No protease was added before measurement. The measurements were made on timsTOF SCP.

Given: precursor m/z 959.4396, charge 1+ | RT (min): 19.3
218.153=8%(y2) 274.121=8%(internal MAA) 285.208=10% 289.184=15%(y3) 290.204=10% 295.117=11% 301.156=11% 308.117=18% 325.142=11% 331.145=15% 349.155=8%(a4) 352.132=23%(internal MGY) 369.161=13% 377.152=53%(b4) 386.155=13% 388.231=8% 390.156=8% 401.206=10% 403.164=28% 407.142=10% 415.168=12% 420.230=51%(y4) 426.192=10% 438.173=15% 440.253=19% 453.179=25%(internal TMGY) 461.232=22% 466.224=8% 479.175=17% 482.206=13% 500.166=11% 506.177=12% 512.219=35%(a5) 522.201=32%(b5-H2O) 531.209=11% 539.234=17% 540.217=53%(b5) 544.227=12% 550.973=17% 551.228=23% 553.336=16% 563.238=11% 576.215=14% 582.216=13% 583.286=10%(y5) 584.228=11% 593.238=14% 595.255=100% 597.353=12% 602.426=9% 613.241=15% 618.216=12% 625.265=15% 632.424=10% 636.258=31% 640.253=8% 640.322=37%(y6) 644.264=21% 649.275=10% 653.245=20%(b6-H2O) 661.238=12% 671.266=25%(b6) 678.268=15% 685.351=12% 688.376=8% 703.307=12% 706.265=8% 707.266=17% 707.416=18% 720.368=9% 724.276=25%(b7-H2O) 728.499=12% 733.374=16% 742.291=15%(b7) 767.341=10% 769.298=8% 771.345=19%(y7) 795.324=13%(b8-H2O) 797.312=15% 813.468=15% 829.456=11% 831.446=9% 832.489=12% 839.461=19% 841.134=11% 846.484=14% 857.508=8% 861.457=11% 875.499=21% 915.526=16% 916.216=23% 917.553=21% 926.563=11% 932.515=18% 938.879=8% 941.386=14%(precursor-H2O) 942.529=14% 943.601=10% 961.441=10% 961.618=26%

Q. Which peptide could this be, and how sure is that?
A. STMGYMAAK
Confidence: 0.99

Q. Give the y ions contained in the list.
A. y2, y3, y4, y5, y6 and y7.

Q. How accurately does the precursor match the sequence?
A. +7.4 ppm, based on a calculated m/z of 959.4325.

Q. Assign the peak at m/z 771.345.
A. m/z 771.345 is labelled y7, which refers to the last 7 residues (MGYMAAK), charge 1+.